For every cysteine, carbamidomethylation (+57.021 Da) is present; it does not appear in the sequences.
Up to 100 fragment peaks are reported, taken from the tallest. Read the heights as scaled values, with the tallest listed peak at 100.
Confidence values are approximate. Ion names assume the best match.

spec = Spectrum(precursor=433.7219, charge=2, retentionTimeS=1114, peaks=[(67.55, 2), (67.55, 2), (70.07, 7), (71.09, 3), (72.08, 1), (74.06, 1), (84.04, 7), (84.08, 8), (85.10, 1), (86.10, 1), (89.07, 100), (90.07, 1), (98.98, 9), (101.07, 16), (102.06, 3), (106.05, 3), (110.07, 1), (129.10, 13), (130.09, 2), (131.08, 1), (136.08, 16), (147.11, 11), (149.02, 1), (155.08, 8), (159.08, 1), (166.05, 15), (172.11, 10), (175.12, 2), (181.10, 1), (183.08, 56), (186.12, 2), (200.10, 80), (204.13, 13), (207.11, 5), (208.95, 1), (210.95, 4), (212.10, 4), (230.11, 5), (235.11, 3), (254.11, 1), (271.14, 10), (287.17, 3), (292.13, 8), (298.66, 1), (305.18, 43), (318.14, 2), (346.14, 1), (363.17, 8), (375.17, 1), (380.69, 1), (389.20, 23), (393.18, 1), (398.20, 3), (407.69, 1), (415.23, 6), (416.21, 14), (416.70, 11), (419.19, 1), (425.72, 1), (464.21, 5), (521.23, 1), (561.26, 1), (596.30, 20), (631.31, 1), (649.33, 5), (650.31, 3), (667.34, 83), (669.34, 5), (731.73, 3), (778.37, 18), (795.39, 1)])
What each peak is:
* 667.34 = y6
* 200.10 = b2
* 183.08 = b2-17
* 305.18 = y3
* 389.20 = y7-18^2
* 596.30 = y5
* 778.37 = y7-17
* 101.07 = immonium Q
* 136.08 = immonium Y
* 416.21 = y4-17
* 204.13 = y2
* 129.10 = y1-18
* 147.11 = y1
* 172.11 = a2
* 271.14 = b3
* 84.08 = immonium K-17
* 292.13 = int. YQ
* 363.17 = int. QAY
* 84.04 = immonium Q-17
* 415.23 = y4-18
* 649.33 = y6-18
* 207.11 = int. AY-28
* 230.11 = int. QT
* 464.21 = int. AYQT
* 212.10 = int. QT-18
* 235.11 = int. AY
* 650.31 = y6-17
* 398.20 = y7^2
* 287.17 = y3-18
* 130.09 = y1-17
* 186.12 = y2-18
* 74.06 = immonium T
* 375.17 = int. YQT-18
* 298.66 = y5^2
* 795.39 = y7
* 393.18 = int. YQT
* 254.11 = b3-17
* 159.08 = int. TG
* 131.08 = int. TG-28
Possible sequences:
- AQAYQTGK (confidence 0.99)
Molecular formula: C37H59N11O13
Calculated monoisotopic mass: 865.4294 Da
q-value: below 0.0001
Observed mass: 865.429 Da
Order taken from the database: Y4-Q5

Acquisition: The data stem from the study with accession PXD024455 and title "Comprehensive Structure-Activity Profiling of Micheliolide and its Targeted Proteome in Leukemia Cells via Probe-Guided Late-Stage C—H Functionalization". The analysed material came from Homo sapiens. Proteolysis was carried out with trypsin. Spectra were recorded on Q Exactive Plus using HCD fragmentation.